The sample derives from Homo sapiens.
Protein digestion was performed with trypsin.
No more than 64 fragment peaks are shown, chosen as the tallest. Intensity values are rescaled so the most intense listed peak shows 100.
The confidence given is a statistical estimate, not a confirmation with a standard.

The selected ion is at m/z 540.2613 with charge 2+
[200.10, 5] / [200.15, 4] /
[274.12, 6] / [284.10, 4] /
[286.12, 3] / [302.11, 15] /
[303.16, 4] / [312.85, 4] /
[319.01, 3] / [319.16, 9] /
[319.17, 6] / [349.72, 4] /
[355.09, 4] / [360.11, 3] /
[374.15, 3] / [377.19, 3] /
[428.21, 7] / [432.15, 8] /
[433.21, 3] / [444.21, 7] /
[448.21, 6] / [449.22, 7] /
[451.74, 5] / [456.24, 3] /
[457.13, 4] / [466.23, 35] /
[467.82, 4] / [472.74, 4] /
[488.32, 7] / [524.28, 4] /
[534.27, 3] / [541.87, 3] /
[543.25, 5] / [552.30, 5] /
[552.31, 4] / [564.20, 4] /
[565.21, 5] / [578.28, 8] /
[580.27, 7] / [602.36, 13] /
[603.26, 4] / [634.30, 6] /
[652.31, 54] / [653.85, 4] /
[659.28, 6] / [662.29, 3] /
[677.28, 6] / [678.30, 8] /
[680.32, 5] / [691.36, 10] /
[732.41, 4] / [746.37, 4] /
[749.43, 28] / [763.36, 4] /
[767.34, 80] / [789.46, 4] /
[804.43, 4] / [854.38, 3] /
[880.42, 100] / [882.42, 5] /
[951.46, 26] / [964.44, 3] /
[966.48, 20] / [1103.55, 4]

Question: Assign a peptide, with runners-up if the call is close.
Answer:
1. [+57.0215]-AAIDWFDGK, 85%

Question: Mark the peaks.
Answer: 880.42 -> y7, 767.34 -> y6, 652.31 -> y5, 466.23 -> y4, 951.46 -> y8, 302.11 -> internal-DW, 428.21 -> b4, 274.12 -> internal-DW-CO, 319.17 -> y3, 634.30 -> y5-H2O, 200.10 -> b2

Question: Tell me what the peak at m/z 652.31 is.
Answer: Peak at m/z 652.31, assigned y5: the last 5 residues (WFDGK), charge 1+.

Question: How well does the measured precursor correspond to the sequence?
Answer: The calculated m/z is 540.2615, so the error is -0.3 ppm.

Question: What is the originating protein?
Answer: RNA-binding protein FUS (FUS, P35637), residues 349 to 357; it is shared, with other genes numbering 1.

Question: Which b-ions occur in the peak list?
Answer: b2 and b4.